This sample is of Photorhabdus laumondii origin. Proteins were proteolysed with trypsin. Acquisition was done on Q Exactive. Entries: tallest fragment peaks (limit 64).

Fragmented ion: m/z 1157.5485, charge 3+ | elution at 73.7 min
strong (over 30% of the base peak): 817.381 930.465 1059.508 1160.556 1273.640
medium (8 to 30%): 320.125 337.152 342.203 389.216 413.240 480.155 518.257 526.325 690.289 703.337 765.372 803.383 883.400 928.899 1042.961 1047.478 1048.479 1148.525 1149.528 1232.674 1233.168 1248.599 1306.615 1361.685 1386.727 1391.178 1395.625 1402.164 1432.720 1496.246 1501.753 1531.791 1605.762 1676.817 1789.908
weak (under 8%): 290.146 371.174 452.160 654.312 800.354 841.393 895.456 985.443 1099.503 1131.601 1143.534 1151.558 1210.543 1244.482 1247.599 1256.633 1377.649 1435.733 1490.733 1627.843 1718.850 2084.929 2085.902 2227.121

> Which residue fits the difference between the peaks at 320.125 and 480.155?
Observed 160.030, residue mass 160.031, matched to cysteine (C) with carbamidomethylation.

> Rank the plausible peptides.
DGFC(cam)PIGQMTHPESIDALDIITEINGQEVDR, secure, 99%

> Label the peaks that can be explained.
y10 1160.556 | y11 1273.640 | y7 817.381 | y8 930.465 | y9 1059.508 | b19++ 1042.961 | y6 703.337 | b3 320.125 | y13 1501.753 | y27++ 1496.246 | b4 480.155 | y12 1386.727 | b6 690.289 | y25++ 1391.178 | y4 518.257 | b17++ 928.899 | y3 389.216 | y10-NH3 1143.534 | y2 290.146 | b20++ 1099.503 | a4 452.160 | b18++ 985.443 | y20 2227.121 | internal C(cam)PI 371.174 | y7-NH3 800.354
Likely co-fragmented peptide: DIIAILGMDELSEDDKLVVAR, 2+, precursor 1158.11. Ions: b3 342.203 | b4 413.240 | b5 526.325 | y10 1131.601 | y15 1676.817 | y16 1789.908